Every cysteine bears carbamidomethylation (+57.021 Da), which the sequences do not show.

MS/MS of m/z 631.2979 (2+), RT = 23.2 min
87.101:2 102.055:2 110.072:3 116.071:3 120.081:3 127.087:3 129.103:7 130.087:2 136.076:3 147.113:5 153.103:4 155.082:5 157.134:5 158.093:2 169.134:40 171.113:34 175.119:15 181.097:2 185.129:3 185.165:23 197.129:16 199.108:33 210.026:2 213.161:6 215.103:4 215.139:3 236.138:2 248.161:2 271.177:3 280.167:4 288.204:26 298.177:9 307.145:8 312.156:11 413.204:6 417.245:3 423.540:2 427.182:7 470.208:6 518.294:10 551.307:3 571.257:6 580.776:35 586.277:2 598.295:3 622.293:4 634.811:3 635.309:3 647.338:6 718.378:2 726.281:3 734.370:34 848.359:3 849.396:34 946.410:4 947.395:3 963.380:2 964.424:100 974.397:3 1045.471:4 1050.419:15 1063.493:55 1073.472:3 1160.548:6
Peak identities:
| m/z | ion |
|---|---|
| 964.424 | y8 |
| 1063.493 | y9 |
| 169.134 | int(PV-CO) |
| 580.776 | y10²⁺ |
| 171.113 | a2 |
| 734.370 | y6 |
| 849.396 | y7 |
| 199.108 | b2 |
| 288.204 | y2 |
| 197.129 | int(PV) |
| 175.119 | y1 |
| 312.156 | int(PVD) |
| 518.294 | y4 |
| 298.177 | b3 |
| 427.182 | int(PVDD) |
| 413.204 | b4 |
| 1160.548 | y10 |
| 647.338 | y5 |
| 946.410 | y8-H2O |
| 622.293 | prec-H2O²⁺ |
| 280.167 | b3-H2O |
| 215.103 | int(VD) |
| 947.395 | y8-NH3 |
| 974.397 | b9 |
| 271.177 | y2-NH3 |
| 417.245 | y3 |
| 181.097 | b2-H2O |
| 158.093 | y1-NH3 |
| 102.055 | immonium E |
Proposed peptides: {"TPVDDSETEIR": 0.99}
Formula: C51H84N14O23
Calculated mass: 1260.5834 Da
Precursor error: -1.7 ppm
Bond coverage: 10 of 10
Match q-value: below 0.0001
Observed mass: 1260.581 Da
Order not fixed by the main ion series: none

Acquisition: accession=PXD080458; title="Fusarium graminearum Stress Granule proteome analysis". Source species: Fusarium graminearum. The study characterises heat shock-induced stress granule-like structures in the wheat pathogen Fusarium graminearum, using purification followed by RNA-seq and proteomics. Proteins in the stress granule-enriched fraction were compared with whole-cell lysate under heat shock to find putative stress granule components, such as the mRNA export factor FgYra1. The sample: extract: stress granule-enriched fraction. Cleavage enzyme: trypsin. Instrument = Q Exactive.